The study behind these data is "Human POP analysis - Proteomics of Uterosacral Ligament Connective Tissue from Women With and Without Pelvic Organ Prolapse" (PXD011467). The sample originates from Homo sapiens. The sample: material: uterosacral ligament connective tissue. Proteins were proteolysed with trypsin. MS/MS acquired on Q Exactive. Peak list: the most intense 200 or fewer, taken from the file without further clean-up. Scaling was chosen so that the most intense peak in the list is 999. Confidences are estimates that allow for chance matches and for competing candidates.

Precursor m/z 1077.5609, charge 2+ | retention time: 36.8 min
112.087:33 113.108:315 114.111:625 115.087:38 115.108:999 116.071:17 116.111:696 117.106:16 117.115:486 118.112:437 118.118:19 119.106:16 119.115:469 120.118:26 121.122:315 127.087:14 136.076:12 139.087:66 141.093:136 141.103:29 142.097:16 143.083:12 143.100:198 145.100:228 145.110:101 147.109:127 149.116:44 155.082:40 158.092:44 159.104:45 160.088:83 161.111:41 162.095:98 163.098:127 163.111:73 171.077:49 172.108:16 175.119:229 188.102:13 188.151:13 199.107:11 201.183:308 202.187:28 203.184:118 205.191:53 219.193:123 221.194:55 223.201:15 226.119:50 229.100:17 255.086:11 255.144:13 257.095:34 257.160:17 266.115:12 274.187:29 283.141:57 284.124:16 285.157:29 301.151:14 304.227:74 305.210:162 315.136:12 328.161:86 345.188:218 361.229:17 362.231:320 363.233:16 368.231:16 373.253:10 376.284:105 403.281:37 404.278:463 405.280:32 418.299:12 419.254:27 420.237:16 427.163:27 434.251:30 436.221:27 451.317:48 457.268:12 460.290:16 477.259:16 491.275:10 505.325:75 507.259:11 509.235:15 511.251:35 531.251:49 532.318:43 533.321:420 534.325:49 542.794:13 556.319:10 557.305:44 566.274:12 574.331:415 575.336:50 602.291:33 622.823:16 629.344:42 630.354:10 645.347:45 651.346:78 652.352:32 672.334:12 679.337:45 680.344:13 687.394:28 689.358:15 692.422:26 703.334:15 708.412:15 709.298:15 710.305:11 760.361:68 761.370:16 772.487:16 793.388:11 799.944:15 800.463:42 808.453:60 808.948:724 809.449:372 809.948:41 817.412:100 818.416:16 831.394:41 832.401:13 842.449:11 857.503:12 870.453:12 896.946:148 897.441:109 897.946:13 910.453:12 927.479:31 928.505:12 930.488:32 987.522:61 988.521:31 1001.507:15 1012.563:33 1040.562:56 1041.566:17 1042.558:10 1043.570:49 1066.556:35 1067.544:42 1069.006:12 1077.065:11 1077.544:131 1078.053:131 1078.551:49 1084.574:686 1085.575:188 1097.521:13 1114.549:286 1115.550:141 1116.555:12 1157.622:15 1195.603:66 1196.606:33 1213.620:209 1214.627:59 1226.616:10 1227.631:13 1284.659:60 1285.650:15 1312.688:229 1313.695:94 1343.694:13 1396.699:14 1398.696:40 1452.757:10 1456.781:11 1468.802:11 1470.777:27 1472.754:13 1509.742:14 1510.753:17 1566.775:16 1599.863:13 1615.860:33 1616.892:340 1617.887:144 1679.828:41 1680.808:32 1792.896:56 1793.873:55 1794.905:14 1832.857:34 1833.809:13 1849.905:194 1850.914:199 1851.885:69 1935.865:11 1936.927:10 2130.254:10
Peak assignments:
175.119 y1
345.188 y3
531.251 y5
602.291 y6
703.334 y7
760.361 y8
831.394 y9
1001.507 y11
1114.549 y12
1227.631 y13
1284.659 y14
1509.742 y16
1566.775 y17
1679.828 y18
1792.896 y19
896.946 y19²⁺
362.231 b1
645.347 b4
870.453 b6
927.479 b7
1040.562 b8
158.092 y1-NH3
328.161 y3-NH3
1097.521 y12-NH3
457.268 b2-H2O
910.453 b7-NH3
112.087 imm R-NH3
305.210 whole tag
113.108 tag reporter
114.111 tag reporter
115.108 tag reporter
116.111 tag reporter
117.106 tag reporter
117.115 tag reporter
118.112 tag reporter
118.118 tag reporter
119.106 tag reporter
119.115 tag reporter
120.118 tag reporter
121.122 tag reporter
363.233 b1 isotope
761.370 y8 isotope
832.401 y9 isotope
897.441 y19²⁺ isotope
897.946 y19²⁺ 2nd isotope
1041.566 b8 isotope
1115.550 y12 isotope
1116.555 y12 2nd isotope
1510.753 y16 isotope
Candidate: [iTRAQ8plex]-GP[Oxidation]P[Oxidation]GPQGLP[Oxidation]GLAGTAGEP[Oxidation]GR
Certainty: likely